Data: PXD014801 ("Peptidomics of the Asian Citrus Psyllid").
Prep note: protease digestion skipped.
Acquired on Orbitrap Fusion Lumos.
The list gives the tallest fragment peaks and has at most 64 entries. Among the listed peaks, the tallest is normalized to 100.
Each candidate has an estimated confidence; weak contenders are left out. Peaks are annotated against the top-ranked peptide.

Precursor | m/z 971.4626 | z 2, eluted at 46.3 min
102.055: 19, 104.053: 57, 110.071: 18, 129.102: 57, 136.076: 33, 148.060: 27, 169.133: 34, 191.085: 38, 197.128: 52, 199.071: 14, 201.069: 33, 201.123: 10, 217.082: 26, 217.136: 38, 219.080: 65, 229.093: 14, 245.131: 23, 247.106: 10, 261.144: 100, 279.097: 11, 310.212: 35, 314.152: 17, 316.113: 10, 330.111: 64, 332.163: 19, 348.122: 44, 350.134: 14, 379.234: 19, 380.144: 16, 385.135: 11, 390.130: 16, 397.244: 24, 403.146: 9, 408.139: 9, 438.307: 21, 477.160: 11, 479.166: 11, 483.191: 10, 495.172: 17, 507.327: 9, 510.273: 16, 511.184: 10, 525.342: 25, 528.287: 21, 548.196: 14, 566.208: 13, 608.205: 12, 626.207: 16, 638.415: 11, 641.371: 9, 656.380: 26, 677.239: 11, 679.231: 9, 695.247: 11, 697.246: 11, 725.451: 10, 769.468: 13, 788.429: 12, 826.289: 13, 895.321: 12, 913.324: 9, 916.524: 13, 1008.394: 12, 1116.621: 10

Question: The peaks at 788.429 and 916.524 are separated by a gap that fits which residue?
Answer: Measured gap 128.095 versus residue mass 128.095: a match to lysine (K).

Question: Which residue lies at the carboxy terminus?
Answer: Glutamate, written E.

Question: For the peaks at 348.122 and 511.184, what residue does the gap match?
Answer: Gap: 163.062 | Match: tyrosine (Y) | Residue mass: 163.063

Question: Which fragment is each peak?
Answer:
| m/z | ion |
|---|---|
| 261.144 | y2 |
| 219.080 | b2 |
| 330.111 | b3-18 |
| 104.053 | immonium M |
| 197.128 | int PV |
| 348.122 | b3 |
| 217.136 | int MI-28 |
| 191.085 | a2 |
| 310.212 | int PVI |
| 169.133 | int PV-28 |
| 201.069 | b2-18 |
| 136.076 | immonium Y |
| 148.060 | y1 |
| 217.082 | int SE |
| 397.244 | int PVIS |
| 245.131 | int MI |
| 438.307 | int LKPV |
| 528.287 | int PVISM |
| 102.055 | immonium E |
| 332.163 | int ISM |
| 495.172 | int SEYD |
| 314.152 | int ISM-18 |
| 626.207 | b5 |
| 390.130 | int EYD-18 |
| 380.144 | int SEY |
| 199.071 | int SE-18 |
| 350.134 | int YDA |
| 916.524 | y8 |
| 826.289 | b7 |
| 608.205 | b5-18 |
| 788.429 | y7 |
| 895.321 | b8-18 |
| 1008.394 | b9-18 |
| 279.097 | int YD |
| 697.246 | b6 |
| 201.123 | int SL |
| 1116.621 | y10 |
| 316.113 | int DAE |
| 511.184 | b4 |
| 483.191 | a4 |
| 679.231 | b6-18 |
| 641.371 | int PVISMI |
| 403.146 | int DAES |
| 913.324 | b8 |
| 408.139 | int EYD |

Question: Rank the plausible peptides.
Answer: MSEYDAESLKPVISMIE, 99%

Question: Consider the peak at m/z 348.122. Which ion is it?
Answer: mz=348.122; ion=b3; description=the first 3 residues (MSE), charge 1+

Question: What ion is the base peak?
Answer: The m/z 261.144 peak is y2, meaning the last 2 residues (IE), charge 1+.